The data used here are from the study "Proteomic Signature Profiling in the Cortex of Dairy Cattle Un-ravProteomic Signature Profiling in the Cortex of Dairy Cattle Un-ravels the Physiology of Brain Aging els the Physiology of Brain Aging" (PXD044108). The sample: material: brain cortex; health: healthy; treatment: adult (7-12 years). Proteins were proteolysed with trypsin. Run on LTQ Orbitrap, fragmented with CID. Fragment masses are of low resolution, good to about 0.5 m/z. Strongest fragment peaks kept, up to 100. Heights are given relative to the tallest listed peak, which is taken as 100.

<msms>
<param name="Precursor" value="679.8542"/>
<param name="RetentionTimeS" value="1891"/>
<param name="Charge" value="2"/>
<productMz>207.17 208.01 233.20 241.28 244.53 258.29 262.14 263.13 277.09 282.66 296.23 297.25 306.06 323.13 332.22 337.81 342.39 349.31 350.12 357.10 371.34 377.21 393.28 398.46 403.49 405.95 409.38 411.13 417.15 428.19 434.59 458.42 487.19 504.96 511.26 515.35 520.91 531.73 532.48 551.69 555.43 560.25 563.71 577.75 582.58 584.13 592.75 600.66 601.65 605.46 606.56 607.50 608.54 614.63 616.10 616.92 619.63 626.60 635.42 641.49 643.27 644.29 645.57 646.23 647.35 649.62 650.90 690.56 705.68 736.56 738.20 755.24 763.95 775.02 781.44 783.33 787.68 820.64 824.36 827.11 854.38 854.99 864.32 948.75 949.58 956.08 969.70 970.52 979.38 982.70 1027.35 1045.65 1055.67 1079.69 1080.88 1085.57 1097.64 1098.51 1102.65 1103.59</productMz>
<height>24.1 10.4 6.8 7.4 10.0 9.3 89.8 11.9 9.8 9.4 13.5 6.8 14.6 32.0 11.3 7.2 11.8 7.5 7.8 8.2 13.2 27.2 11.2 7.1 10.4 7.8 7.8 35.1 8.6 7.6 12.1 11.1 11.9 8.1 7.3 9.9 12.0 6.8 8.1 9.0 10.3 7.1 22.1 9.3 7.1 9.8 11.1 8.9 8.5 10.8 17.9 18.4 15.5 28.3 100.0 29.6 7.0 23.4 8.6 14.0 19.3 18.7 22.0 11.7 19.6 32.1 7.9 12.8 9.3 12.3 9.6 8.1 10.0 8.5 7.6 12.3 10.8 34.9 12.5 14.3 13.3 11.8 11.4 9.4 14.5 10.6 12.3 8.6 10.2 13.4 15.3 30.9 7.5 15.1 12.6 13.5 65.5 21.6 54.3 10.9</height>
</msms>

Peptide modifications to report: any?
No, nothing to report.

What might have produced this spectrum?
KKGPGAGSALDDSR
Chance of being right: 0.99

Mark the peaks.
262.14 is y2+ | 377.21 is y3+ | 605.46 is y5+ | 820.64 is y8+ | 1045.65 is y11+ | 1102.65 is y12+ | 616.10 is y13++ | 982.70 is b11+ | 1097.64 is b12+ | 296.23 is b3-H2O+ | 393.28 is b4-H2O+ | 736.56 is b9-H2O+ | 1079.69 is b12-H2O+ | 511.26 is a6+ | 411.13 is b4+ or y8++ | 1080.88 is b12-H2O+ M+1 | 1098.51 is b12+ M+1 | 1103.59 is y12+ M+1

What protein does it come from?
AP-2 complex subunit alpha (AP2A1, A0A3Q1LVF9), residues 648 to 661 (not unique: other genes encoding it, 1).

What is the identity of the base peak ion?
m/z 616.10 corresponds to y13++, i.e. the last 13 residues (KGPGAGSALDDSR), charge 2+.

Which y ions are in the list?
y2, y3, y5, y8, y11, y12 and y13.